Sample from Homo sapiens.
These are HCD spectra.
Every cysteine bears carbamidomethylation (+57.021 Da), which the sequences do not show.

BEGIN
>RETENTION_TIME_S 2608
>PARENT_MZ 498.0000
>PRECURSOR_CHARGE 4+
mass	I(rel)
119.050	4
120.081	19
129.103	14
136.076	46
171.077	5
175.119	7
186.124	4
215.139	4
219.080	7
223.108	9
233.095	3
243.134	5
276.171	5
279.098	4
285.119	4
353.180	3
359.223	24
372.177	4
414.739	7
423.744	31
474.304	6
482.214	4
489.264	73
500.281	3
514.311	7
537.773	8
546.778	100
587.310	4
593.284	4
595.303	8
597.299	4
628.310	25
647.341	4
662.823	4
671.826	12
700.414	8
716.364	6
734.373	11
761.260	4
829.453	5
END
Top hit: FKLEESYDM(+15.99)ESVLRNL
Posterior probability: 0.90
Mods: oxidation on M9
Chemical formula: C87H137N21O30S
Precursor error: +7.4 ppm
Matched intensity: 66%
Bond coverage: 5 of 15
From protein: Serpin B6 (SERPINB6, P35237)
Location: 274-289
Protein's organism: Homo sapiens
Neutral mass: 1987.971 Da
Order taken from the database: F1-K2, L3-E5, M9-L16
Peak labels: 120.08 [imm. F] | 136.08 [imm. Y] | 186.12 [b(3)-H2O++] | 215.14 [internal LE-CO] | 243.13 [internal LE] | 276.17 [b(2)] | 279.10 [internal YD] | 372.18 [internal LEE] | 489.26 [y(8)++] | 537.77 [y(9)-H2O++] | 546.78 [y(9)++] | 628.31 [y(10)++] | 647.34 [b(5)] | 662.82 [y(11)-H2O++] | 671.83 [y(11)++] | 716.36 [b(6)-H2O] | 734.37 [b(6)]